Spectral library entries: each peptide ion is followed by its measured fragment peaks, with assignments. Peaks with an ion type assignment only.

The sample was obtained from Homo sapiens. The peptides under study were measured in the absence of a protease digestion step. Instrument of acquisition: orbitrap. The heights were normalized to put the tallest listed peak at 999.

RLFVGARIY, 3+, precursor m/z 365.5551
86.097 82 immonium L/I
101.071 36 internal GA-CO
112.087 55 immonium R-NH3
120.081 287 immonium F
129.066 45 internal GA
136.076 228 immonium Y
182.082 86 y1
228.148 14 internal AR
242.198 71 a2
253.166 16 b2-NH3
270.193 249 b2
285.168 134 internal GAR
295.167 20 y2
389.266 429 a3
398.252 50 internal GARI
400.237 15 b3-NH3
417.262 965 b3
434.241 24 y3-NH3
451.267 79 y3
488.336 93 a4
516.330 48 b4
522.304 115 y4
573.351 26 b5
579.326 999 y5
678.392 60 y6
800.490 41 b7
1094.651 90 precursor
Confidence in the match: high

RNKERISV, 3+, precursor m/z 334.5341
72.082 999 immonium V
84.045 22 immonium E-H2O
84.082 255 immonium K-NH3
86.097 190 immonium L/I
102.055 69 immonium E
112.087 89 immonium R-NH3
118.087 326 y1
187.108 17 y2-H2O
205.119 129 y2
243.157 18 a2
254.125 83 b2-NH3
271.152 153 b2
382.220 19 b3-NH3
390.728 19 b6-NH3(2+)
399.246 102 b3
474.304 178 y4
486.266 17 internal ERIS
528.289 26 b4
585.336 20 y5-H2O
603.343 216 y5
684.392 186 b5
866.497 263 b7-H2O
884.510 149 b7
1001.587 267 precursor
Confidence in the match: high

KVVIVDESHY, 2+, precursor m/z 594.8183
84.044 50 immonium E-H2O
84.082 999 immonium K-NH3
86.097 221 immonium L/I
101.108 103 a1
110.072 522 immonium H
136.076 292 immonium Y
182.082 128 y1
200.175 48 a2
210.160 51 b2-H2O
211.143 57 b2-NH3
228.170 82 b2
299.244 51 a3
301.128 35 y2-H2O
309.227 58 b3-H2O
319.141 259 y2
327.240 84 b3
406.173 135 y3
535.213 89 y4
650.240 169 y5
749.310 282 y6
862.393 319 y7
961.466 458 y8
1060.536 90 y9
Confidence in the match: high

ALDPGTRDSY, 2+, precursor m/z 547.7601
86.097 115 immonium L/I
136.076 47 immonium Y
157.133 250 a2
182.081 37 y1
185.092 29 internal DP-CO
185.128 158 b2
213.086 14 internal DP
229.118 32 internal LD
300.155 60 b3
389.178 25 y7-H2O(2+)
527.254 16 internal PGTRD
540.239 11 y4
641.282 20 y5
698.309 122 y6
777.352 11 y7-H2O
778.330 12 y7-NH3
795.363 999 y7
892.372 12 y8-H2O
910.384 97 y8
Confidence in the match: high

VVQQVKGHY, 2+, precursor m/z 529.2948
84.045 236 immonium Q-NH3
84.081 328 immonium K-NH3
101.072 340 immonium Q
110.072 394 immonium H
136.076 765 immonium Y
171.150 999 a2
182.081 244 y1
186.124 52 internal KG
195.088 67 internal GH
199.144 263 b2
228.133 119 internal VQ
257.124 89 internal QQ
319.138 56 y2
327.202 123 b3
356.193 41 internal VQQ
376.162 160 y3
421.714 112 y7-NH3(2+)
479.762 44 y8(2+)
504.255 166 y4
603.321 218 y5
714.359 194 y6-NH3
731.387 59 y6
842.416 411 y7-NH3
859.436 261 y7
Confidence in the match: high